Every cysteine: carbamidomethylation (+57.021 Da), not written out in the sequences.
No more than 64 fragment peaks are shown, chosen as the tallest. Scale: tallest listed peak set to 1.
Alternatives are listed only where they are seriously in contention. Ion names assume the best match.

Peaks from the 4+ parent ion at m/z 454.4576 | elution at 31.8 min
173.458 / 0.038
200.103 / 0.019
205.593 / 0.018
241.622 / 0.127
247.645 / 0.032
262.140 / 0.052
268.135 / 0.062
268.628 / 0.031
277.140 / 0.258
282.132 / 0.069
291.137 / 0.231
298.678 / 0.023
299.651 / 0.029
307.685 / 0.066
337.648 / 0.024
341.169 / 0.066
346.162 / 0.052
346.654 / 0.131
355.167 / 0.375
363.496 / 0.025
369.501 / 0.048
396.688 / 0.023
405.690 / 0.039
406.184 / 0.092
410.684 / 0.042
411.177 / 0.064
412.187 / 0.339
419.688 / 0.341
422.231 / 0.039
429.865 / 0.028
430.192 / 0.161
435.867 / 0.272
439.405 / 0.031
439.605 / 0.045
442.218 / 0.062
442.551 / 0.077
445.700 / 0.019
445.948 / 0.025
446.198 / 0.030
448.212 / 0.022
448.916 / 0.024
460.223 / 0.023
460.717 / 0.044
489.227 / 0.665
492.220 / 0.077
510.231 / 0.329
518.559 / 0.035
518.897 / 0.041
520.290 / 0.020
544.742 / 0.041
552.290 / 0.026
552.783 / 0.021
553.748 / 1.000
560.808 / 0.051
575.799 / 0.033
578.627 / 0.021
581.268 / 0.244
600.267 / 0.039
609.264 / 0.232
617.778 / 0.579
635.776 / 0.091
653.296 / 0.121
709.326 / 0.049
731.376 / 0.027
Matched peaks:
262.14,y2 +DK
396.69,y6^2+
460.72,y7^2+ +Q
489.23,y8^2+ +G
553.75,y9^2+ +E
369.50,y9^3+
617.78,y10^2+ +Q
412.19,y10^3+
653.30,y11^2+ +A
435.87,y11^3+
510.23,b5
581.27,b6 +A
291.14,b6^2+
709.33,b7 +Q
355.17,b7^2+
419.69,b8^2+ +E
518.56,b14^3+
544.74,y9-18^2+
609.26,y10-17^2+
492.22,b5-18
282.13,b6-18^2+
346.16,b7-18^2+
346.65,b7-17^2+
410.68,b8-18^2+
411.18,b8-17^2+
200.10,internal AQ
518.90,b14^3+ 13C
Proposed sequence: AHDSVAQEGQCRVDDK
Assignment confidence: 0.90
Mods: only the fixed ones
Elemental formula: C71H115N25O29S
Precursor mass error: -0.0 ppm
Explained intensity: 75%
Cleavages seen: 7 of 15
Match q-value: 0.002
Species: Mus musculus
Observed mass: 1813.801 Da
Stretches of unproven order: A1-V5, C11-D14, D15-K16

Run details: This one is from Mus musculus. Proteolysis was carried out with trypsin. Spectra from LTQ Orbitrap Elite, fragmentation method CID.